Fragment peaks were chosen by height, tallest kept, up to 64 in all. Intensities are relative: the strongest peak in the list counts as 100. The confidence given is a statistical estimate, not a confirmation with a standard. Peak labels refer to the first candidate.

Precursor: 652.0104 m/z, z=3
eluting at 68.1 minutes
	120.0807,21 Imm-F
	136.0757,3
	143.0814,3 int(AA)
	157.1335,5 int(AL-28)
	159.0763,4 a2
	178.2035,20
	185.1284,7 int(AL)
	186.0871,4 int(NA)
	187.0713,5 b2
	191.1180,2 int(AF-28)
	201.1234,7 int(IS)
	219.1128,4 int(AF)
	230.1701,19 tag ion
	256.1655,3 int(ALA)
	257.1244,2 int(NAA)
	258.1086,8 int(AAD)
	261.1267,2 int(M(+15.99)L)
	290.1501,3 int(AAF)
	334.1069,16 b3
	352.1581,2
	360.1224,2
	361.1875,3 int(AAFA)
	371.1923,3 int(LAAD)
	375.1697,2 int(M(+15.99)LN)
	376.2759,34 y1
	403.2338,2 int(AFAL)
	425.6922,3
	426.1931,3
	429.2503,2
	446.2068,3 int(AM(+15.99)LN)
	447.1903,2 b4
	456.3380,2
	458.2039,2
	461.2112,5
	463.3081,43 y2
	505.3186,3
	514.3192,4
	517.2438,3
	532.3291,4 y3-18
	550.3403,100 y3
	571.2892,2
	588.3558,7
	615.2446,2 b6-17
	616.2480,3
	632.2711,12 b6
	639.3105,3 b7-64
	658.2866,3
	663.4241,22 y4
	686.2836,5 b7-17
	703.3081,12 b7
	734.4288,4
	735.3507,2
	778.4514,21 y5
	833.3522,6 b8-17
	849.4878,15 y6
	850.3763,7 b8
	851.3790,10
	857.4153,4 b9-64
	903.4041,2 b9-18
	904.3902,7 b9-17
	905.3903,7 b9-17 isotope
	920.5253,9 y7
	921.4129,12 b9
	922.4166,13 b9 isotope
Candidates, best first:
#1 DAM(+15.99)LNAAFALAADISSK(+229.16): 99%
Chemical formula: C82[13C]4H141N20[15N]O28S | Precursor error: +0.7 ppm | Matched intensity: 85% | Bond coverage: 14 of 16 | Source protein: Delta(3,5)-Delta(2,4)-dienoyl-CoA isomerase, mitochondrial (Ech1, O35459) | Protein positions: 250-266 | Residues whose order the peaks leave open: D1-A2, N5-A6

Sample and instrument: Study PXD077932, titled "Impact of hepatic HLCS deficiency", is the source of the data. The sample was prepared from Mus musculus. Digest: trypsin. Instrument: Orbitrap Fusion Lumos, HCD.